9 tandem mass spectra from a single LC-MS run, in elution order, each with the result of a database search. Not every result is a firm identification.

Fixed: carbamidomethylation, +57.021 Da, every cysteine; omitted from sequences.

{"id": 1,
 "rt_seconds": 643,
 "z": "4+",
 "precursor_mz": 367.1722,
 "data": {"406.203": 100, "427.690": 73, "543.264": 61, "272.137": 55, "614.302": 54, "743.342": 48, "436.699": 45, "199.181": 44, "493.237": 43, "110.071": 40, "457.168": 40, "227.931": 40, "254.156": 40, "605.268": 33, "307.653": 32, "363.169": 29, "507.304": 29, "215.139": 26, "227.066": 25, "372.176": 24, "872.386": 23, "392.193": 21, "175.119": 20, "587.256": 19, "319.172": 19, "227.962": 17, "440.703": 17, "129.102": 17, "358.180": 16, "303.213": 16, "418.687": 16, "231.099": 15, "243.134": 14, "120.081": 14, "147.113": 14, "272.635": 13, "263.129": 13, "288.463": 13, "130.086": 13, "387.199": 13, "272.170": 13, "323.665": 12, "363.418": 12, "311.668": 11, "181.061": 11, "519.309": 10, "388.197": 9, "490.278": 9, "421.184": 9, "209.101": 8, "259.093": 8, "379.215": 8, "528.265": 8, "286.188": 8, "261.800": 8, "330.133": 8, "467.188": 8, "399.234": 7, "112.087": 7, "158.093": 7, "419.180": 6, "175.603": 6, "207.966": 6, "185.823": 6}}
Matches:
1. HHRSSSGSSHSGSR (0.85)
Precursor error: +2.1 ppm
Share of listed intensity explained: 25%
Bonds covered: 5 of 13
From protein: Zinc finger Ran-binding domain-containing protein 2 (ZRANB2, A0A0P6J543)
Order taken from the database: H1-S8, G12-S13
What each peak is:
| m/z | ion |
|---|---|
| 110.071 | immonium H |
| 112.087 | immonium R-NH3 |
| 158.093 | y1-NH3 |
| 175.119 | y1 |
| 263.129 | y5-H2O 2+ |
| 272.137 | y5 2+ |
| 319.172 | y3 |
| 388.197 | y4-H2O |
| 406.203 | y4 |
| 418.687 | b8 2+ |
| 543.264 | y5 |

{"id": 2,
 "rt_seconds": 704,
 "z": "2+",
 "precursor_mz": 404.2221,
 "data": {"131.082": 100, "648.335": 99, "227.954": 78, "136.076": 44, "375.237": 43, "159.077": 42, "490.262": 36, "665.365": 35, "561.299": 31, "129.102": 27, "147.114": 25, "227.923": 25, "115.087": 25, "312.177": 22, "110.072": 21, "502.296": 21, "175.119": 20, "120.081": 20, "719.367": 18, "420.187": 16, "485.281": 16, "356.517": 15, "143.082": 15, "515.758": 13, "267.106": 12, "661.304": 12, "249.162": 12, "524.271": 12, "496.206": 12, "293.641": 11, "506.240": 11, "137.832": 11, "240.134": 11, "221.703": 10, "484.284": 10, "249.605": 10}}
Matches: no confident match
Seems to contain ions of: SASADLSR [z=2] - b2 159.077, y1 175.119, y3 375.237, y4 490.262, y5 561.299, y6 648.335, y7 719.367

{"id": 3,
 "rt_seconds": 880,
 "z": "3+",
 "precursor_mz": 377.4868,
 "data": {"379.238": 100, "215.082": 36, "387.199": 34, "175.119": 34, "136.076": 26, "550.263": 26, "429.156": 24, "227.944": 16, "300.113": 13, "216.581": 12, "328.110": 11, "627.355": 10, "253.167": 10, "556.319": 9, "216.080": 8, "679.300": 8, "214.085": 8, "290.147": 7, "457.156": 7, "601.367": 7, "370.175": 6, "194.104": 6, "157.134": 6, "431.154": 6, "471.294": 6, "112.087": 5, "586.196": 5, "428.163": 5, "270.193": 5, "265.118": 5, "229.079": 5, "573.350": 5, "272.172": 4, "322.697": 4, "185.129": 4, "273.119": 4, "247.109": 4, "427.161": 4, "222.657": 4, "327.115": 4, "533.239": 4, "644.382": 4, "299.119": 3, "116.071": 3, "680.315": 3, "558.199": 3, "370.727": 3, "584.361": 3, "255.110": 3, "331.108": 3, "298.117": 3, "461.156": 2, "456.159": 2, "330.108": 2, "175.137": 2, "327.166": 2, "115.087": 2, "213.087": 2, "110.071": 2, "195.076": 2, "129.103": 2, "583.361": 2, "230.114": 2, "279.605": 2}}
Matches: unassigned

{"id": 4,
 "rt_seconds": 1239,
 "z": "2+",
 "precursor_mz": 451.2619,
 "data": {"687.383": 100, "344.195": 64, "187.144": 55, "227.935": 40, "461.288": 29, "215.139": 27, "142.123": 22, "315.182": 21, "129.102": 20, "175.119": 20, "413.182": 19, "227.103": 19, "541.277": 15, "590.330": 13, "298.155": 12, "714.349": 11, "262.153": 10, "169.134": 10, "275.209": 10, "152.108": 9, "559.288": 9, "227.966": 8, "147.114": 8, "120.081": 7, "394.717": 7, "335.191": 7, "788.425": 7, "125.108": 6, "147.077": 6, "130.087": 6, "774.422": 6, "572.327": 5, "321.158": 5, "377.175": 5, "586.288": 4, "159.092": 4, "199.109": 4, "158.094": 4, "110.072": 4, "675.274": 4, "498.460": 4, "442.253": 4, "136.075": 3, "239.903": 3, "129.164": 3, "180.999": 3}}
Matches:
1. LTPEWKK (0.95)
Precursor error: +2.6 ppm
Share of listed intensity explained: 66%
Bonds covered: 6 of 6
From protein: Protein disulfide-isomerase A6 (Pdia6, Q922R8)
Order taken from the database: none
What each peak is:
| m/z | ion |
|---|---|
| 129.102 | y1-H2O |
| 130.087 | y1-NH3 |
| 147.114 | y1 |
| 159.092 | immonium W |
| 187.144 | a2 |
| 199.109 | internal TP |
| 215.139 | b2 |
| 227.103 | internal PE |
| 275.209 | y2 |
| 315.182 | internal WK |
| 335.191 | y5-H2O 2+ |
| 344.195 | y5 2+ |
| 394.717 | y6 2+ |
| 413.182 | internal PEW |
| 442.253 | parent-H2O 2+ |
| 461.288 | y3 |
| 541.277 | internal PEWK |
| 590.330 | y4 |
| 687.383 | y5 |
| 788.425 | y6 |

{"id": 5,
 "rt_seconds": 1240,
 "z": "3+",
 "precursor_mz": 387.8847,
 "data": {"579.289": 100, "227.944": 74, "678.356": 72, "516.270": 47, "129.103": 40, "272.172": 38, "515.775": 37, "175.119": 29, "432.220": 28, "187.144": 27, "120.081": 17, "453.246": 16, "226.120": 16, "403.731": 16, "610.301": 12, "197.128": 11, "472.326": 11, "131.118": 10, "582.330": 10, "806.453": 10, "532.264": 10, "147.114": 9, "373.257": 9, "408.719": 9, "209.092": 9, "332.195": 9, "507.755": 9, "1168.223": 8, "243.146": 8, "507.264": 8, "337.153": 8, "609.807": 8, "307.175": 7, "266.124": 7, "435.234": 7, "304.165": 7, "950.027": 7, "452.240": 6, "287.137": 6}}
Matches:
1. LQNKVFQER (0.98)
Precursor error: +1.8 ppm
Share of listed intensity explained: 50%
Bonds covered: 6 of 8
From protein: UBX domain-containing protein 6 (Ubxn6, Q99PL6)
Order taken from the database: L1-N3
What each peak is:
| m/z | ion |
|---|---|
| 120.081 | immonium F |
| 175.119 | y1 |
| 243.146 | internal NK |
| 287.137 | y2-NH3 |
| 304.165 | y2 |
| 403.731 | y6 2+ |
| 432.220 | y3 |
| 452.240 | y7-NH3 2+ |
| 515.775 | y8-H2O 2+ |
| 516.270 | y8-NH3 2+ |
| 579.289 | y4 |
| 678.356 | y5 |
| 806.453 | y6 |

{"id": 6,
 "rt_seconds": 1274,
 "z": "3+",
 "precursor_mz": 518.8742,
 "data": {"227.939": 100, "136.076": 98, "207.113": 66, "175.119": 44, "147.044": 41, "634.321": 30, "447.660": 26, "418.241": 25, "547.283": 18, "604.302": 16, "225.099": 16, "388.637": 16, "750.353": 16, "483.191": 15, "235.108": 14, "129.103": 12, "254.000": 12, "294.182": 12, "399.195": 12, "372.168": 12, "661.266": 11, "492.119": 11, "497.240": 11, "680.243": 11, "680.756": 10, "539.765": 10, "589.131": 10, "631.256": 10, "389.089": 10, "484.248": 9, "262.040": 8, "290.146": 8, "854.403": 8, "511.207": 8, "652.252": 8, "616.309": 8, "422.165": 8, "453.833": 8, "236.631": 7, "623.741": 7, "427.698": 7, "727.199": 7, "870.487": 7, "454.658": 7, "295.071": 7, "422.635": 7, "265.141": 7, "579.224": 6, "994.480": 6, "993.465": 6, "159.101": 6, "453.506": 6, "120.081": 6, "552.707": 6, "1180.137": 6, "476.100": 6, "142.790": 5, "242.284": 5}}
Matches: no peptide assigned

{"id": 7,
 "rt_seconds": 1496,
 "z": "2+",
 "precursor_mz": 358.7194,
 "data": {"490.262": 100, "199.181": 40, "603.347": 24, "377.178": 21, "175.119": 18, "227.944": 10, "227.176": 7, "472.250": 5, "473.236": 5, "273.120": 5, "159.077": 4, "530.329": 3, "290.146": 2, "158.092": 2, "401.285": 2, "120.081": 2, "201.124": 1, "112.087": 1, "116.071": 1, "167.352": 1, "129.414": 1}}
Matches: no confident match

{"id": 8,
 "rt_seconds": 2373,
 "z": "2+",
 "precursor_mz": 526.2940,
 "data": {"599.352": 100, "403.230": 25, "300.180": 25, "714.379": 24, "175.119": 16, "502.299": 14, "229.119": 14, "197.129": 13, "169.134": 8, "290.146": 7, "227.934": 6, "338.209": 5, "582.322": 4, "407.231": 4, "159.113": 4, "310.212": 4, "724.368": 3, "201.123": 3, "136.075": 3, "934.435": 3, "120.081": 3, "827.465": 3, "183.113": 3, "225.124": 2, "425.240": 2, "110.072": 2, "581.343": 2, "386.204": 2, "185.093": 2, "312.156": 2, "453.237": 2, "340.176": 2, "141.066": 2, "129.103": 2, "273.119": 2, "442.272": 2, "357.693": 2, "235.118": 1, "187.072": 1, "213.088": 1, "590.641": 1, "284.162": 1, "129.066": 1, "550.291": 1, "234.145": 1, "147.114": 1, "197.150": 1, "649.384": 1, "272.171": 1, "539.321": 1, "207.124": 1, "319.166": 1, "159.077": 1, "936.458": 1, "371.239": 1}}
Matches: no confident match

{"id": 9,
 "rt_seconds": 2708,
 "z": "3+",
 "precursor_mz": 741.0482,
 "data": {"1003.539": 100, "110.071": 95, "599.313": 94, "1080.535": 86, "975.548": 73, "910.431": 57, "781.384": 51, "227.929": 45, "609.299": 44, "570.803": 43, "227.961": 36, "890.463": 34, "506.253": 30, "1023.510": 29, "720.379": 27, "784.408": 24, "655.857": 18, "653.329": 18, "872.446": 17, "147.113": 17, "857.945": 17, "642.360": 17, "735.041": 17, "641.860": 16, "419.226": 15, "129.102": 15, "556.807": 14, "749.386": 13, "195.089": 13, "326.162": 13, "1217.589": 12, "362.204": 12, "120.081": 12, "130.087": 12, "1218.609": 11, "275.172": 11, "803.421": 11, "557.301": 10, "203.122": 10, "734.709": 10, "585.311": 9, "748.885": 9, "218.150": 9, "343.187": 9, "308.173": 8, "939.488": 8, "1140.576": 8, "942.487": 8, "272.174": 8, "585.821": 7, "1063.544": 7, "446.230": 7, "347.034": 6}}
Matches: not identified

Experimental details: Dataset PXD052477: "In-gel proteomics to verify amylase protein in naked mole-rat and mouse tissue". Organisms in this study: Mus musculus and Heterocephalus glaber. The sample: extract: in-gel tryptic digest. Protein digestion was performed with trypsin. Acquisition: HCD on Orbitrap Exploris 480.